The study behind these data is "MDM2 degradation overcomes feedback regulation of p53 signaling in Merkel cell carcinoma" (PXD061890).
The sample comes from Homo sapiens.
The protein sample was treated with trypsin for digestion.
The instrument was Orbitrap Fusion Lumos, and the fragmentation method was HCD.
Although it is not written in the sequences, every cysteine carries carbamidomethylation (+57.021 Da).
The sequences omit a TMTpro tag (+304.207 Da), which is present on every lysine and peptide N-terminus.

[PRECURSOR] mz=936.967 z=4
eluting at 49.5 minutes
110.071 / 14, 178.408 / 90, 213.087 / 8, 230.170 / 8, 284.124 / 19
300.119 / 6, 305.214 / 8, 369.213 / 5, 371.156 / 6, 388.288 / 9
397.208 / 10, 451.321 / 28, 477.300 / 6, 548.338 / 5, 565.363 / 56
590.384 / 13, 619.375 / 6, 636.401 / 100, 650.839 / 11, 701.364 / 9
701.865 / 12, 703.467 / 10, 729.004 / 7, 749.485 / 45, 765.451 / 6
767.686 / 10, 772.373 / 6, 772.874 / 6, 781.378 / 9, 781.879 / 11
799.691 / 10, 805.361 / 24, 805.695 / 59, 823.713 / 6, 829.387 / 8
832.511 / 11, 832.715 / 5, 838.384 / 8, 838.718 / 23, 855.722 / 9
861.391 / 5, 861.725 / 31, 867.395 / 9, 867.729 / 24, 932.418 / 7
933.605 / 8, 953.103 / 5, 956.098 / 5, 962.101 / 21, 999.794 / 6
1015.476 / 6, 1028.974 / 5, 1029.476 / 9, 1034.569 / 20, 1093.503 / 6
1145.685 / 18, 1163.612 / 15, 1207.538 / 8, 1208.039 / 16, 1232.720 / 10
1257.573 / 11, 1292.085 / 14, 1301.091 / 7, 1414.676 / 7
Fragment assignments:
110.071 imm. H
213.087 internal PD
284.124 internal PDA
300.119 internal SPD
305.214 tag ion
371.156 internal SPDA
397.208 internal PDAL
451.321 y1
477.300 b2
548.338 y2-17
565.363 y2
590.384 b3
619.375 y3-17
636.401 y3
650.839 b9^2+
701.364 b10^2+
701.865 b10^2+ isotope
703.467 b4
729.004 b16^3+
749.485 y4
772.373 b11-18^2+
772.874 b11-18^2+ isotope
781.378 b11^2+
781.879 b11^2+ isotope
805.361 b18^3+
805.695 b18^3+ isotope
832.511 b5
838.384 b19^3+
838.718 b19^3+ isotope
867.395 b20^3+
867.729 b20^3+ isotope
933.605 y6
1028.974 b15^2+
1029.476 b15^2+ isotope
1034.569 b7
1145.685 y8
1163.612 b8
1207.538 b18^2+
1208.039 b18^2+ isotope
1232.720 y9
1292.085 b20-17^2+
ID: TALLESDEHTCPTCHQNDVSPDALIANK
Confidence: very strong
Modifications: only the fixed ones | Chemical formula: C145[13C]14H256N40[15N]4O55S2 | Calculated mass: 3743.8380 Da | Intensity explained: 71% | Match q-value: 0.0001 | Protein: E3 ubiquitin-protein ligase RBBP6 (RBBP6, Q7Z6E9) | Location: 286-313 | Organism: Homo sapiens | Residues the ladder does not order: T1-A2, S6-D7, P12-H15, N17-D18, P21-D22, A23-L24